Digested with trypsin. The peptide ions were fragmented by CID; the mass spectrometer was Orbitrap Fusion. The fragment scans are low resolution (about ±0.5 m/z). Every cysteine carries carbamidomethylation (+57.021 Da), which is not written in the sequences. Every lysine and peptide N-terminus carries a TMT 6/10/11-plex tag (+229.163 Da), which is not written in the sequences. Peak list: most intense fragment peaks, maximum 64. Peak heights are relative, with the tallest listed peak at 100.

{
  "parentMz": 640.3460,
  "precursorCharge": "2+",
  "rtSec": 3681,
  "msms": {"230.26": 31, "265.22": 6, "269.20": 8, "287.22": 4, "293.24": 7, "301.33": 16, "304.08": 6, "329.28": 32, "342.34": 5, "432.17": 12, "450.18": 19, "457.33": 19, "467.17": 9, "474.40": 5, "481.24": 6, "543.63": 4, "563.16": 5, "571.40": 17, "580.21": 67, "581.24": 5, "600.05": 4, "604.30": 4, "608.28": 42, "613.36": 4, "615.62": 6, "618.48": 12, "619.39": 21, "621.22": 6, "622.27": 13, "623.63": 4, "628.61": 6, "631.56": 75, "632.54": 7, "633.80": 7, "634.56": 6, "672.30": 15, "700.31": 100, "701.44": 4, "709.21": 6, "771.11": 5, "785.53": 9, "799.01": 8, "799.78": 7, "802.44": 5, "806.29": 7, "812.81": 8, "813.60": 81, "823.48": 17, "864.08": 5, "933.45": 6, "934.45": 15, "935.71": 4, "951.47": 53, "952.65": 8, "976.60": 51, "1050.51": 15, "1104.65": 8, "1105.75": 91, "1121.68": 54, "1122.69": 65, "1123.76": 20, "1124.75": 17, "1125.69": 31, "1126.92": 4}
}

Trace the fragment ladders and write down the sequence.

The neutral mass calculated from the precursor m/z 640.3460 and charge 2+ is 1278.677 Da.

y series (read from the C-terminus; start 19.018, water plus a proton):
y2 304.08: +285.06 = possibly E + R, or V + W
y3 467.17: +163.09 = Y
y4 580.21: +113.04 = L/I
y6 823.48: +243.27 = possibly D + Q, or E + N, or G + W, or R + S
y7 951.47: +127.99 = Q
Gap from the last y ion to MH+: 328.21 = V with the terminal +229.16

The b series goes from the N-terminus, and its starting value is a proton (1.007):
b1 329.28: +328.27 = V with the terminal +229.16
b2 457.33: +128.05 = Q
b3 571.40: +114.07 = N
b4 700.31: +128.91 = E
b5 813.60: +113.29 = L/I
b6 976.60: +163.00 = Y
b7 1105.75: +129.15 = E
Gap from the last b ion to MH+ - H2O: 155.92 = R

VQNEIYER is the matched peptide, and its calculated mass is 1278.677 Da. The steps do not tell L from I, so the letters chosen there are not shown by the ladders.

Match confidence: 99%
Fragment annotation: 700.31 = b4; 1105.75 = b7; 813.60 = b5; 631.56 = parent-H2O++; 580.21 = y4; 951.47 = y7; 976.60 = b6; 329.28 = b1; 450.18 = y3-NH3; 457.33 = b2; 823.48 = y6; 571.40 = b3; 301.33 = a1; 934.45 = y7-NH3; 467.17 = y3; 785.53 = a5; 952.65 = y7 13C; 933.45 = y7-H2O; 304.08 = y2; 581.24 = y4 13C; 701.44 = b4 13C; 287.22 = y2-NH3